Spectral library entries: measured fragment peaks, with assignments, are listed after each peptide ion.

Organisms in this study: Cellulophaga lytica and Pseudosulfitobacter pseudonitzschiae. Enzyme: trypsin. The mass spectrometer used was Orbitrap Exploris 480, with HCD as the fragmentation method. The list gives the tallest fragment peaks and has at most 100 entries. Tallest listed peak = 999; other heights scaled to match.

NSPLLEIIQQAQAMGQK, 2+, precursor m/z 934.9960
120.081: 83
129.103: 260 y1-H2O
147.112: 108 y1
157.133: 63
174.088: 74 a2
183.150: 227 internal PL-CO
185.129: 74
187.887: 54
202.083: 89 b2
211.144: 391 internal PL
243.136: 115 internal LE
244.131: 162
271.141: 92 a3
275.172: 65 y2
281.124: 130 b3-H2O
299.134: 187 b3
324.228: 126 internal PLL
332.193: 367 y3
333.192: 97
356.219: 63 internal LLE
367.201: 61
375.172: 63
384.225: 138 a4
395.192: 110 b4-NH3
402.246: 75
412.221: 305 b4
453.272: 564 internal PLLE
463.235: 299 y4
504.282: 130
507.301: 102 b5-H2O
508.280: 119 b5-NH3
525.303: 197 b5
534.272: 410 y5
538.357: 67
540.296: 75
559.325: 114
566.356: 295 internal PLLEI
587.277: 69
608.334: 67 y11(2+)
609.332: 77
619.303: 74
635.323: 191
636.326: 347 b6-H2O
637.320: 379 b6-NH3
638.336: 81
645.306: 94 y6-NH3
646.325: 55
654.348: 335 b6
658.304: 78
662.324: 264 y6
679.443: 157 internal PLLEII
700.845: 163
701.362: 82
733.368: 398 y7
735.348: 60
743.394: 92
749.423: 106 b7-H2O
750.406: 195 b7-NH3
767.429: 241 b7
768.423: 100
771.391: 113
793.457: 63
794.467: 65
807.504: 70
812.436: 68
826.467: 74
834.466: 254 y15(2+)
844.407: 132 y8-NH3
849.390: 163
850.391: 257
861.428: 478 y8
863.497: 79 b8-NH3
864.488: 65
880.507: 86 b8
925.975: 84
926.489: 92 prec-NH3(2+)
962.492: 92
963.471: 94
971.506: 75
972.458: 391 y9-NH3
978.521: 73
989.487: 641 y9
1037.522: 88
1077.539: 86
1085.542: 105 y10-NH3
1102.567: 929 y10
1177.568: 112
1178.548: 140
1198.643: 96 y11-NH3
1215.658: 559 y11
1233.658: 502
1234.656: 999
1235.639: 415
1328.703: 70
1344.702: 595 y12
1346.688: 130
1364.704: 71
1365.690: 264
1400.699: 94
1457.782: 251 y13
Probability: 90%